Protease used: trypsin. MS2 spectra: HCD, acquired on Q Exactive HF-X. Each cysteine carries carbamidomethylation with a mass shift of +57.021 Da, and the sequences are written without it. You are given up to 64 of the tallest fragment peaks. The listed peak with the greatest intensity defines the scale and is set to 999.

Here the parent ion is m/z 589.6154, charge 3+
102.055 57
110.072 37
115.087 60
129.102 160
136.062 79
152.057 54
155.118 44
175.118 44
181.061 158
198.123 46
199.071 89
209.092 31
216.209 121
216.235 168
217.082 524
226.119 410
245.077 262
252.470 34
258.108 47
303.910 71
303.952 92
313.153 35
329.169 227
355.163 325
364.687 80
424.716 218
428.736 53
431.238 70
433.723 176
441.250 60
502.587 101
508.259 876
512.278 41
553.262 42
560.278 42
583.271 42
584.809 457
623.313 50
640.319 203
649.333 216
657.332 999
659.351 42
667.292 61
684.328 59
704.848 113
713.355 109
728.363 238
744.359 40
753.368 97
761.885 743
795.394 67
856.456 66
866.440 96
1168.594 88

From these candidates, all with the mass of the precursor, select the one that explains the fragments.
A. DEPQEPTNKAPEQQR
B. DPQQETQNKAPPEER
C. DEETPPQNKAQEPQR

Option A: DEPQEPTNKAPEQQR.

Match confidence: 99%
Assignments:
657.332  y5
508.259  y13+++
761.885  y13++
217.082  a2
584.809  y10++
226.119  int(PQ)
355.163  int(EPQ)
245.077  b2
728.363  y6
329.169  y5++
649.333  y11++
640.319  y11-H2O++
704.848  y12-NH3++
713.355  y12++
753.368  y13-NH3++
1168.594  y10
364.687  y6++
431.238  y3
856.456  y7
102.055  imm(E)
428.736  y7++
258.108  int(QE)
198.123  int(PQ-CO)
175.118  y1
560.278  y4
553.262  int(PQEPT)
313.153  int(PTN)